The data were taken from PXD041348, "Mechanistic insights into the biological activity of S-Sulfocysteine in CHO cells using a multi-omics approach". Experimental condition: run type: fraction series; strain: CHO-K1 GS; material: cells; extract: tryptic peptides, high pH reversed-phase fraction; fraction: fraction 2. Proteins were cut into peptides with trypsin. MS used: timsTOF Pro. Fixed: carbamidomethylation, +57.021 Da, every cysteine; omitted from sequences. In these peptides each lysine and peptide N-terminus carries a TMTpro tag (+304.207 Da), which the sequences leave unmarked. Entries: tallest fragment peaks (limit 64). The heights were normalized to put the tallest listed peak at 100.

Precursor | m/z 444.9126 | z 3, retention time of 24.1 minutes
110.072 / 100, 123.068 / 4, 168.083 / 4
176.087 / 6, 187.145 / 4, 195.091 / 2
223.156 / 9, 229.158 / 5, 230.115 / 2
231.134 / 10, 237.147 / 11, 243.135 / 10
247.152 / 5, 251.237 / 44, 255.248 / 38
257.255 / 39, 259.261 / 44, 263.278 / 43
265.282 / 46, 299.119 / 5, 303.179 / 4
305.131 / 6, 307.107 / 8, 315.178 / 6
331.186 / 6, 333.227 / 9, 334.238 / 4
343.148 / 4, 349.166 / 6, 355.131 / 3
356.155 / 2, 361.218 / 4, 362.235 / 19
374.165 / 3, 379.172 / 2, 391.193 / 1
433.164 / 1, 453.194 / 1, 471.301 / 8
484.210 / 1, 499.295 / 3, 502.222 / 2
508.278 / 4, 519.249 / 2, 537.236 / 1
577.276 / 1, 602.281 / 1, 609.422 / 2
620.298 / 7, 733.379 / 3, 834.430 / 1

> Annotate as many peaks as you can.
391.19  y(3) +SER
519.25  y(4) +Q
620.30  y(5) +T
733.38  y(6) +L
834.43  y(7) +T
362.24  b(1) +G
499.30  b(2) +H
374.17  y(3)-NH3
502.22  y(4)-NH3
334.24  a(1)
471.30  a(2)
110.07  Imm-H

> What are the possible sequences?
#1 GHTLTQSER - near certain, 99%

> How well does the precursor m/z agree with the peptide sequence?
Calc. m/z 444.9112, error +3.1 ppm.